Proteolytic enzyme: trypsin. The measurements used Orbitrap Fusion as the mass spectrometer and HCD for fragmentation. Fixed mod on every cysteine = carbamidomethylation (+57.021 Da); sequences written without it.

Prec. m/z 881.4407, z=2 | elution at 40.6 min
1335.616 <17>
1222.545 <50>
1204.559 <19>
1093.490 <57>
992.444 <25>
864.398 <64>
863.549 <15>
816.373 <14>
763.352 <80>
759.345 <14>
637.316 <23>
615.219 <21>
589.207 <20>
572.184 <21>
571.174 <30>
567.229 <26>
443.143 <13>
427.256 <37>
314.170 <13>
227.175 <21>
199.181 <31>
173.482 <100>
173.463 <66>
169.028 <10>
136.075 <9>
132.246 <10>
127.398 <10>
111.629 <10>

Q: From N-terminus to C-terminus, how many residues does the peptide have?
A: Peptide length = 15 residues.

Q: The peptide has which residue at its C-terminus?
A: That is lysine (K).

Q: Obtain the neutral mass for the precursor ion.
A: The value is 1760.867 Da, the product of (m/z − 1.00728) and 2.

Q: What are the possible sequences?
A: IIAELETQTPVCMEK
Certainty: firm, 99%

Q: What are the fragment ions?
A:
763.352: y6
864.398: y7
1093.490: y9
1222.545: y10
427.256: b4
199.181: a2
567.229: y4
992.444: y8
227.175: b2
1335.616: y11
816.373: y14-NH3²⁺
759.345: y13-H2O²⁺
314.170: internal-IAE

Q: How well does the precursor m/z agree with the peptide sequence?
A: The m/z calculates to 881.4417, so the error is -1.1 ppm.

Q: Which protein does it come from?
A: Eukaryotic peptide chain release factor GTP-binding subunit (sup35, B6JYN0), residues 620 to 634.

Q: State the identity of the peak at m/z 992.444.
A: That peak, m/z 992.444, is y8: the last 8 residues (QTPVCMEK), charge 1+.

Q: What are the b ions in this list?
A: b2 and b4.